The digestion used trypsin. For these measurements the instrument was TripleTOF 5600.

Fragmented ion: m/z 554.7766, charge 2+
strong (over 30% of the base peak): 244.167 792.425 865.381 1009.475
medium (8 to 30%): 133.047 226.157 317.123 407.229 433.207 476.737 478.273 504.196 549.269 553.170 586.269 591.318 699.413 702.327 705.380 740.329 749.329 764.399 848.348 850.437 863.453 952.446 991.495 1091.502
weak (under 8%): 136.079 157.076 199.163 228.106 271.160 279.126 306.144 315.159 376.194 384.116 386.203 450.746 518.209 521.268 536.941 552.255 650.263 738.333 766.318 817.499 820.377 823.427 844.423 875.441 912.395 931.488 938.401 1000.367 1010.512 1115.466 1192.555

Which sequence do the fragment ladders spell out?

Taking the precursor at m/z 554.7766 with its charge of 2+, we get a neutral mass of 1107.539 Da.

The y ladder begins at 19.018 (water plus a proton) and is read from the C-terminus:
y2 244.167: +225.149 = a gap that may be K + P (this step gives no order)
y3 407.229: +163.062 = Y
y4 478.273: +71.044 = A
y 792.425: +314.152 = a gap that may be Q + W (this step gives no order)
y 952.446: +160.021 = C(+57.02)
y 1009.475: +57.029 = G
The gap from the last y ion to the whole peptide (MH+) is 99.07, which corresponds to V

Stepping through the b ions from the N-terminus, beginning from a proton (1.007):
b 317.123: +316.116 = a gap that may be C(+57.02) + R (this step gives no order)
b 518.209: +201.086 = a gap that may be N + S (this step gives no order)
b 702.327: +184.118 = a gap that may be A + L/I (this step gives no order)
b 865.381: +163.054 = Y
Final b -> MH+ less water: 225.15 = a gap that may be K + P (this step gives no order)

The complement of y 478.273 lies 113.07 from b 518.209: L/I

These steps get as far as VGC(cam)<201.086>LAY<225.149>, leaving the gaps open. I and L are not distinguished.

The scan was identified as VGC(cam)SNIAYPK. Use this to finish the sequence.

SN weighs 201.075, for the gap of 201.086.
PK weighs 225.148, for the gap of 225.149.
Total: 1107.538 Da calculated, 1107.539 Da from the precursor.

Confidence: 0.99
Fragment matches:
1009.475 y9
865.381 b8
244.167 y2
792.425 y7
407.229 y3
702.327 b7
476.737 y8^2+
952.446 y8
478.273 y4
705.380 y6
848.348 b8-NH3
317.123 b3
226.157 y2-H2O
386.203 internal SNIA
518.209 b5